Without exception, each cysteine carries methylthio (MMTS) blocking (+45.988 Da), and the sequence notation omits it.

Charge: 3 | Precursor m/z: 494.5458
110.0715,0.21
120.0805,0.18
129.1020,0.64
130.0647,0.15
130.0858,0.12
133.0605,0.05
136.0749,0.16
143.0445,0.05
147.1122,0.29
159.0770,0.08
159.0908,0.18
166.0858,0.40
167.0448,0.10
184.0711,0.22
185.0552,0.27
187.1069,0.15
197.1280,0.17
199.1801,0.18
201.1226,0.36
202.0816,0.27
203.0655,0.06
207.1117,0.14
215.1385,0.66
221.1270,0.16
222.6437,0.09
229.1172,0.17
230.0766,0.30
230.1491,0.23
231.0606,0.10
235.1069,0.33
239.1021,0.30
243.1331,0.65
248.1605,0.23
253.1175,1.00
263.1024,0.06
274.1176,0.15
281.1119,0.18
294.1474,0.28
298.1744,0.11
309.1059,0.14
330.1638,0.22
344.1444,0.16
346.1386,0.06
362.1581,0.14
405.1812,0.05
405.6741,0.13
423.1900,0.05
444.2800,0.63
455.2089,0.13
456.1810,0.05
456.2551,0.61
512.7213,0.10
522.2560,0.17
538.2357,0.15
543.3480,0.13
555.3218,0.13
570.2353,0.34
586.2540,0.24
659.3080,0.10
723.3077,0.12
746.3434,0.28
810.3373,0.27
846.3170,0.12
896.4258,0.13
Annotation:
147.1122	y1 +K
294.1474	y2 +M[+15.9949]
423.1900	y3 +E
586.2540	y4 +Y
723.3077	y5 +H
362.1581	y5²⁺
810.3373	y6 +S
405.6741	y6²⁺
455.2089	y7²⁺ +V
512.7213	y8²⁺ +D
570.2353	y9²⁺ +D
230.0766	b2 +ND
129.1020	y1-H2O
130.0858	y1-NH3
230.1491	y2-CH4SO
405.1812	y3-H2O
522.2560	y4-CH4SO
659.3080	y5-CH4SO
746.3434	y6-CH4SO
538.2357	y9-CH4SO²⁺
202.0816	a2
344.1444	int(DLD)
110.0715	imm H
136.0749	imm Y
Ranked matches: {"NDLDDVSHYEM[+15.9949]K": "confident"}
Modified residues: oxidation on M11; Molecular formula: C61H92N16O25S; Calculated monoisotopic mass: 1480.6140 Da; Precursor mass error: +1.0 ppm; From protein: High-affinity glutamine permease (GNP1, P48813); Protein positions: 23-34; Neutral mass: 1480.616 Da; Residues the ladder does not order: N1-D2

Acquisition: Species: Saccharomyces cerevisiae. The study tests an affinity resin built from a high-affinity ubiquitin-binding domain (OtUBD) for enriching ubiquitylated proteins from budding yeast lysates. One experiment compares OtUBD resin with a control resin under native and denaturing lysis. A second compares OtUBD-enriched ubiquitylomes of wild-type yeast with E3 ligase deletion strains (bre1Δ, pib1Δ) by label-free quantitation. Cleavage enzyme: trypsin. Instrument: Q Exactive.